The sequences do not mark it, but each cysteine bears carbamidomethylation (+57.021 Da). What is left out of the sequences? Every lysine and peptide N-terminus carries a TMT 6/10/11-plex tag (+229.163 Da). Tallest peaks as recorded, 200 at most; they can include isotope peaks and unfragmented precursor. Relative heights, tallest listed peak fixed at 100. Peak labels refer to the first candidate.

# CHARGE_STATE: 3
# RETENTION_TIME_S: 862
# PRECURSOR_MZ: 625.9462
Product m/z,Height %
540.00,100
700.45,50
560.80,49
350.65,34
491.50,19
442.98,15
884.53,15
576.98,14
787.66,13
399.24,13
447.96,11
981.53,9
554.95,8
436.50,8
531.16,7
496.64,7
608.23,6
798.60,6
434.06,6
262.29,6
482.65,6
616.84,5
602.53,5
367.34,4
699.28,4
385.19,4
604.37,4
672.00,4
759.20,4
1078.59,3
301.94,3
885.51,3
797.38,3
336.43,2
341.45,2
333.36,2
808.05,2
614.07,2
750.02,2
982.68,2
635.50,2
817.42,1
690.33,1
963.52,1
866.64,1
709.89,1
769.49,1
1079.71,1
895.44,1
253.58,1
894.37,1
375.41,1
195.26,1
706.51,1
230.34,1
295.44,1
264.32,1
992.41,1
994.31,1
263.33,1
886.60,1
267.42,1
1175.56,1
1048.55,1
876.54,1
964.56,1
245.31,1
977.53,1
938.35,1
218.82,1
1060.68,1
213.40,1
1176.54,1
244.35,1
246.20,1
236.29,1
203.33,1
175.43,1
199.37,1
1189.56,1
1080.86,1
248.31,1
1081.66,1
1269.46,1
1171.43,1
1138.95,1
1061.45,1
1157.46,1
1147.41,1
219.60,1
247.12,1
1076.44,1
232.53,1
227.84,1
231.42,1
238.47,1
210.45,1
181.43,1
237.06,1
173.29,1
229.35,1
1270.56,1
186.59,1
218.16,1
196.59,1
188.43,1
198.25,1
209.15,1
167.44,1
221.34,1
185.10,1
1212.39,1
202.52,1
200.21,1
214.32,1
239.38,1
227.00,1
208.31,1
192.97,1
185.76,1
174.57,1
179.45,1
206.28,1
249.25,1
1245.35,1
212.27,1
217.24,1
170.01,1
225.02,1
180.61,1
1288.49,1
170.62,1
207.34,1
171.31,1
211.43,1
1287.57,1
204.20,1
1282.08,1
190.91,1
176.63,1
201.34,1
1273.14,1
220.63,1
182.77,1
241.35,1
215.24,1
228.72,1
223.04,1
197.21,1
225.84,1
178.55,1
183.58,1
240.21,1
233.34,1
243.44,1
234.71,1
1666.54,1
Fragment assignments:
m/z 540.00: y10^2
m/z 700.45: b4-H3PO4
m/z 350.65: b4-H3PO4^2
m/z 491.50: y9^2
m/z 442.98: y8^2
m/z 884.53: y8
m/z 787.66: y7
m/z 399.24: b5-H3PO4^2
m/z 447.96: b6-H3PO4^2
m/z 981.53: y9
m/z 436.50: b2-H3PO4
m/z 798.60: b4
m/z 434.06: y8-H2O^2
m/z 262.29: y2
m/z 367.34: b1
m/z 672.00: y12^2
m/z 759.20: b12-H3PO4^2
m/z 1078.59: y10
m/z 885.51: y8+i
m/z 797.38: b5-H3PO4
m/z 982.68: y9+i
m/z 1079.71: y10+i
Likeliest peptide: HS(+79.97)PS(+79.97)PPPPTPTESR, 0.99
Modified residues: phosphorylation on S2 and phosphorylation on S4 | Monoisotopic mass: 1874.8168 Da | Precursor error: -0.0 ppm | Explained intensity: 68% | Bond coverage: 7 of 13 | Source protein: SWI/SNF complex subunit SMARCC1 (SMARCC1, Q92922) | Protein positions: 327-340 | Protein's organism: Homo sapiens | Measured neutral mass: 1874.817 Da | Stretches of unproven order: P3-S4, P8-E12, S13-R14

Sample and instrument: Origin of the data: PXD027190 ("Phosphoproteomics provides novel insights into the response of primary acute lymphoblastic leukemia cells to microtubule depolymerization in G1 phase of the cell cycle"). Sample: Homo sapiens. Conditions of this sample: strain: ALL-5 primary acute lymphoblastic leukemia cells; material: cells (G1 phase, elutriated); health: acute lymphoblastic leukemia; medium: Iscove's Modified Dulbecco's Medium with supplements; extract: phosphopeptide enriched (TiO2 and Fe-NTA). Enzyme used for proteolysis: trypsin. What were the spectra measured on? Orbitrap Fusion Lumos. MS2 resolution: low (0.5 m/z tolerance).